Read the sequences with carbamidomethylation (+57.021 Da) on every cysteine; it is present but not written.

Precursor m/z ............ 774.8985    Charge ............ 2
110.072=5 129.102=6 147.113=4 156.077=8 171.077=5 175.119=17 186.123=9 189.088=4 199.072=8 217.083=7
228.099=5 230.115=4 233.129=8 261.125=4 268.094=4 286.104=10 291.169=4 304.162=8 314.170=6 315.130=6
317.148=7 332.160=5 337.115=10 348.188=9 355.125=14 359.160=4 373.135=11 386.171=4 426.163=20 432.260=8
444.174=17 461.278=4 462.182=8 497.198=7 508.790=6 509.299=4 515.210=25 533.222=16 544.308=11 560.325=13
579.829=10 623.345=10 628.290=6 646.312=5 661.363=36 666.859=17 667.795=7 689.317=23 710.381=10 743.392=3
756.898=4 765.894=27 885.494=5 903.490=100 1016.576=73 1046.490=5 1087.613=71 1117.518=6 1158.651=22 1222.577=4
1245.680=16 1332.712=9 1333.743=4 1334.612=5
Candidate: ESSSAAIEITQKER, probability 99%
Modifications: none; Precursor mass error: +2.2 ppm; Matched intensity: 72%; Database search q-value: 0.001; Order taken from the database: E8-I9, T10-Q11
Fragment annotation:
110.072=5[unassigned] 129.102=6[unassigned] 147.113=4[unassigned] 156.077=8[unassigned] 171.077=5[unassigned] 175.119=17[y1] 186.123=9[unassigned] 189.088=4[a2] 199.072=8[b2-H2O] 217.083=7[b2]
228.099=5[unassigned] 230.115=4[internal TQ] 233.129=8[unassigned] 261.125=4[unassigned] 268.094=4[unassigned] 286.104=10[b3-H2O] 291.169=4[unassigned] 304.162=8[y2] 314.170=6[internal AIE] 315.130=6[unassigned]
317.148=7[internal SSAA] 332.160=5[unassigned] 337.115=10[unassigned] 348.188=9[unassigned] 355.125=14[unassigned] 359.160=4[unassigned] 373.135=11[b4-H2O] 386.171=4[unassigned] 426.163=20[unassigned] 432.260=8[y3]
444.174=17[b5-H2O] 461.278=4[unassigned] 462.182=8[b5] 497.198=7[unassigned] 508.790=6[y8++] 509.299=4[unassigned] 515.210=25[b6-H2O] 533.222=16[b6] 544.308=11[y9++] 560.325=13[unassigned]
579.829=10[y10++] 623.345=10[y11++] 628.290=6[b7-H2O] 646.312=5[b7] 661.363=36[y5] 666.859=17[y12++] 667.795=7[unassigned] 689.317=23[unassigned] 710.381=10[y13++] 743.392=3[unassigned]
756.898=4[unassigned] 765.894=27[parent-H2O++] 885.494=5[unassigned] 903.490=100[y7] 1016.576=73[y8] 1046.490=5[unassigned] 1087.613=71[y9] 1117.518=6[unassigned] 1158.651=22[y10] 1222.577=4[unassigned]
1245.680=16[y11] 1332.712=9[y12] 1333.743=4[unassigned] 1334.612=5[unassigned]

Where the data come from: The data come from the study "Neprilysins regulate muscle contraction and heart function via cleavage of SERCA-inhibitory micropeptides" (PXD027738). The sample was sourced from Drosophila melanogaster. Sample details: material: third instar larvae; genotype: mef2-Gal4 > UAS-Nep4A::roGFP (muscle overexpression of GFP-tagged Nep4); treatment: bait: Nep4A::roGFP; extract: anti-GFP pull-down, on-bead tryptic digest. The digesting enzyme was trypsin. The peptides were measured on Q Exactive.